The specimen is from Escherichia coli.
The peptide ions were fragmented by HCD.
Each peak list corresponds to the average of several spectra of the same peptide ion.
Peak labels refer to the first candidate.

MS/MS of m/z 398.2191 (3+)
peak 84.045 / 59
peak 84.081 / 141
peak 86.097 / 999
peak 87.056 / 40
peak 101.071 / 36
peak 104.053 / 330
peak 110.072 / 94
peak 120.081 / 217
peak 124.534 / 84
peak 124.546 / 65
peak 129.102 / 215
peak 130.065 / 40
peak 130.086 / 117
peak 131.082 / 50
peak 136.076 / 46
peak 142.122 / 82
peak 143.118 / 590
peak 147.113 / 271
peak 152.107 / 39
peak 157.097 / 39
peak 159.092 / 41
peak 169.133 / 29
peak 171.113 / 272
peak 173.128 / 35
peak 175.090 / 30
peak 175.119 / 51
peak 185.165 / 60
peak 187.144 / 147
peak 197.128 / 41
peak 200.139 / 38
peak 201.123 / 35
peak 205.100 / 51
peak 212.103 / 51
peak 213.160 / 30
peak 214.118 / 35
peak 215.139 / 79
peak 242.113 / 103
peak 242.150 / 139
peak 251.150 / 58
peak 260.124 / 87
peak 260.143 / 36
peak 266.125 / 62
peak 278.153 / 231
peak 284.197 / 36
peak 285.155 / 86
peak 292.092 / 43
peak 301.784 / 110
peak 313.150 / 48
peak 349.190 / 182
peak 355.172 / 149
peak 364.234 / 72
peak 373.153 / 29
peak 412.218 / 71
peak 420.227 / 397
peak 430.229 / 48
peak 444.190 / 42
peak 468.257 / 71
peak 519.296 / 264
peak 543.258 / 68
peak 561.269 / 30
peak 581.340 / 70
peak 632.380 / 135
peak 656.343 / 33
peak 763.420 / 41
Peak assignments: {"y1+ +K": 147.113, "y2+ +M": 278.153, "y3+ +A": 349.190, "y4+ +A": 420.227, "y5+ +V": 519.296, "y6+ +L": 632.380, "y7+ +M": 763.420, "b2+ +AV": 171.113, "b5+ +TGT": 430.229, "b6+ +M": 561.269, "y1-H2O+": 129.102, "y1-NH3+": 130.086, "y2-H2O+": 260.143, "b5-H2O+": 412.218, "b6-H2O+": 543.258, "b7-H2O+": 656.343, "a2+": 143.118, "int. VT-CO": 173.128, "int. LV-CO": 185.165, "int. VT": 201.123, "int. LV": 213.160, "int. TGT-H2O": 242.113, "int. VAA": 242.150, "int. TGT": 260.124, "int. LVA": 284.197, "imm. K-NH3": 84.081, "imm. L/I": 86.097, "imm. M": 104.053}
Peptide: AVTGTMLVAAMK [99%]
PTMs: none; Formula: C51H93N13O15S2; Theoretical neutral mass: 1191.6356 Da; Explained intensity: 68%; Protein match: Argininosuccinate synthase (argG, P0A6E4); Taxon: Escherichia coli; Residues the ladder does not order: A1-V2, T3-T5